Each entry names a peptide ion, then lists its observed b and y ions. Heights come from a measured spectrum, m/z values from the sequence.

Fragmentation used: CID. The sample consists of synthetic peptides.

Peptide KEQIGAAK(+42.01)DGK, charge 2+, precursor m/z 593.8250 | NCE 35
204.134	27% = y2
258.145	17% = b2
319.161	15% = y3
344.685	2% = y7^2
386.203	7% = b3
401.227	1% = y8^2
434.748	8% = b8^2
465.256	3% = y9^2
489.267	16% = y4
499.287	22% = b4
529.777	12% = y10^2
556.309	5% = b5
560.304	28% = y5
627.346	13% = b6
631.341	17% = y6
688.362	99% = y7
698.383	11% = b7
801.446	50% = y8
868.489	22% = b8
929.505	48% = y9
983.516	100% = b9
1040.537	20% = b10
1058.548	74% = y10

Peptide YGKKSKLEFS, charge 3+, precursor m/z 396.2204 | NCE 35
253.118	2% = y2
312.174	3% = y5^2
346.708	3% = b6^2
355.690	3% = y6^2
403.250	1% = b7^2
467.771	6% = b8^2
477.282	2% = b4
512.295	4% = y9^2
541.306	100% = b9^2

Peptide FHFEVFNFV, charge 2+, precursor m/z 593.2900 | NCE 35
265.155	10% = y2
285.135	2% = b2
379.198	5% = y3
432.203	1% = b3
461.216	6% = b7^2
526.266	50% = y4
534.751	100% = b8^2
561.246	7% = b4
625.334	2% = y5
660.314	18% = b5
807.382	11% = b6
901.445	2% = y7
921.425	24% = b7
1068.494	11% = b8

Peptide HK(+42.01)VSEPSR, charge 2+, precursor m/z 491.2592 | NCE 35
175.119	3% = y1
244.627	4% = y4^2
262.151	1% = y2
308.172	58% = b2
359.204	39% = y3
360.687	6% = b6^2
407.240	8% = b3
422.730	13% = y7^2
575.278	45% = y5
623.315	22% = b5
674.347	100% = y6
807.400	2% = b7
844.452	36% = y7

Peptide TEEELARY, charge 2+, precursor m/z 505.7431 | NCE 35
182.081	10% = y1
231.098	35% = b2
261.655	1% = y4^2
338.182	15% = y2
360.140	9% = b3
390.698	2% = y6^2
409.219	22% = y3
415.206	38% = b7^2
455.219	2% = y7^2
489.183	10% = b4
522.303	16% = y4
602.267	7% = b5
651.346	35% = y5
673.304	5% = b6
780.389	100% = y6
829.405	19% = b7

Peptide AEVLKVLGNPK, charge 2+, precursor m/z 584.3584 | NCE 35
201.087	11% = b2
244.166	14% = y2
300.155	20% = b3
358.208	6% = y3
378.242	9% = y7^2
413.239	9% = b4
415.230	23% = y4
434.784	9% = y8^2
484.319	43% = y9^2
511.306	6% = b10^2
528.314	31% = y5
541.334	63% = b5
548.840	14% = y10^2
627.382	100% = y6
640.403	17% = b6
753.487	17% = b7
755.477	46% = y7
810.508	11% = b8
868.561	23% = y8
924.551	9% = b9
967.630	9% = y9
1021.604	3% = b10

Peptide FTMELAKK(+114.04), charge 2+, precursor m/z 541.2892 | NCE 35
249.123	39% = b2
261.156	53% = y1
287.190	4% = y4^2
380.164	5% = b3
389.251	40% = y2
411.215	6% = b7^2
417.231	56% = y6^2
460.288	85% = y3
467.755	25% = y7^2
509.206	54% = b4
573.372	65% = y4
622.291	25% = b5
693.328	40% = b6
702.414	66% = y5
821.423	21% = b7
833.455	100% = y6
934.503	18% = y7